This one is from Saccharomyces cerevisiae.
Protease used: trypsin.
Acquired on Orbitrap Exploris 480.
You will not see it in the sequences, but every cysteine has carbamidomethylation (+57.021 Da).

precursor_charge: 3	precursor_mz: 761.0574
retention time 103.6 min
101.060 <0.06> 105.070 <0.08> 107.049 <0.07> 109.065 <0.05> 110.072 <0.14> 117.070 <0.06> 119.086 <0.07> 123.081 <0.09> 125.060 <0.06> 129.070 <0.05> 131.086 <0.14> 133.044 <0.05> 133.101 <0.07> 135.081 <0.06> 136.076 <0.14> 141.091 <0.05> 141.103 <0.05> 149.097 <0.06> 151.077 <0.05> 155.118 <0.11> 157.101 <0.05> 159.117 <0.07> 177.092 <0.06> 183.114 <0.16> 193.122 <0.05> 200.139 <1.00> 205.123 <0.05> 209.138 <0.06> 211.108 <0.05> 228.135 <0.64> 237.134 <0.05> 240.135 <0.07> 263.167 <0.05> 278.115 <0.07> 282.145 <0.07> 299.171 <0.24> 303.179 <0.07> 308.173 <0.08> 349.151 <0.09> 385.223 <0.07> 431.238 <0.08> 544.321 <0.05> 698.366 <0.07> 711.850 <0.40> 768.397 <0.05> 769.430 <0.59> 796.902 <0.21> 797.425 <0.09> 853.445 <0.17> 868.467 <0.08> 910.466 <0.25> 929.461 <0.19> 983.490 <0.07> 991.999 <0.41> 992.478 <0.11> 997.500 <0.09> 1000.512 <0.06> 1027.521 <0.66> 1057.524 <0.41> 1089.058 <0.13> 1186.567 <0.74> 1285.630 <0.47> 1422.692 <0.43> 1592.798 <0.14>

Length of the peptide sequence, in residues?
20 residues long.

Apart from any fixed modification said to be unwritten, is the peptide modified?
The answer is no.

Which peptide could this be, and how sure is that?
NLAYNIGIHVEGACPQIQQR, 0.99

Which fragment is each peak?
{"200.139": "a2+", "1186.567": "y10+", "1027.521": "y18++", "228.135": "b2+", "769.430": "y6+", "1285.630": "y11+", "1422.692": "y12+", "1057.524": "y9+", "991.999": "y17++", "711.850": "y12++", "910.466": "y16++", "299.171": "b3+", "796.902": "y14++", "929.461": "y7+", "853.445": "y15++", "110.072": "immonium H", "1592.798": "y14+", "136.076": "immonium Y", "349.151": "int(AYN)", "308.173": "int(GIH)", "431.238": "y3+", "385.223": "y6++", "303.179": "y2+", "278.115": "int(YN)", "282.145": "b3-NH3+", "1000.512": "y8+", "237.134": "int(HV)", "133.044": "immonium C(cam)", "768.397": "y13++", "544.321": "y4+", "211.108": "b2-NH3+"}

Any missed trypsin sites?
Zero.

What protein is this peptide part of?
Peroxisomal catalase A (CTA1, P15202), residues 462 to 481.